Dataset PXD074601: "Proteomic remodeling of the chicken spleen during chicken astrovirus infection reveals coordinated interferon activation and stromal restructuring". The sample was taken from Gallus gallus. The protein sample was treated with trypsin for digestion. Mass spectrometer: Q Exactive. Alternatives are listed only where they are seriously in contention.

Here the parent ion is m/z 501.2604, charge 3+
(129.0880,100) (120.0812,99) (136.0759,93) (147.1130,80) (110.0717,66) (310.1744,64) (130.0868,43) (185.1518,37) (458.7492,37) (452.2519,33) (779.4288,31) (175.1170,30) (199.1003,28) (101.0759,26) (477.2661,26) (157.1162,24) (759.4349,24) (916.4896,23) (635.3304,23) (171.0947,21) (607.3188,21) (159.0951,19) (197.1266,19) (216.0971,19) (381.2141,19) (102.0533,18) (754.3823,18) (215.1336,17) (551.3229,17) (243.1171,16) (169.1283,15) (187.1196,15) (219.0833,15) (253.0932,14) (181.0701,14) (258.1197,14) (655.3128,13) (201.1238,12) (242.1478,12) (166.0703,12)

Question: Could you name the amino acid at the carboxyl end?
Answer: It is lysine (K).

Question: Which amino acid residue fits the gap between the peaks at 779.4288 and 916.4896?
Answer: With a residue mass of 137.0589, histidine (H) matches the gap of 137.0608.

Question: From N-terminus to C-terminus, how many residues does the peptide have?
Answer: 13 amino acid residues.

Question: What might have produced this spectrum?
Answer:
1. TNQEIHDLVAAYK, 99%

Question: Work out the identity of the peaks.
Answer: 136.0759: Imm-Y | 147.1130: y1 | 110.0717: Imm-H | 310.1744: y2 | 130.0868: y1-NH3 | 458.7492: y8²⁺ | 452.2519: y4 | 779.4288: y7 | 916.4896: y8 | 635.3304: y11-NH3²⁺ | 216.0971: b2 | 381.2141: y3 | 551.3229: y5 | 253.0932: internal HD

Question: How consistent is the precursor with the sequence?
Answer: With a calculated m/z of 501.2597, the error comes to +1.4 ppm.

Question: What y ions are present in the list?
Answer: y1, y2, y3, y4, y5, y7 and y8.

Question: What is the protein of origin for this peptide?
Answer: Annexin A6 (ANXA6, P51901), residues 121 to 133 (shared; other genes: 1).

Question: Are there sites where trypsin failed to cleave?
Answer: No missed sites.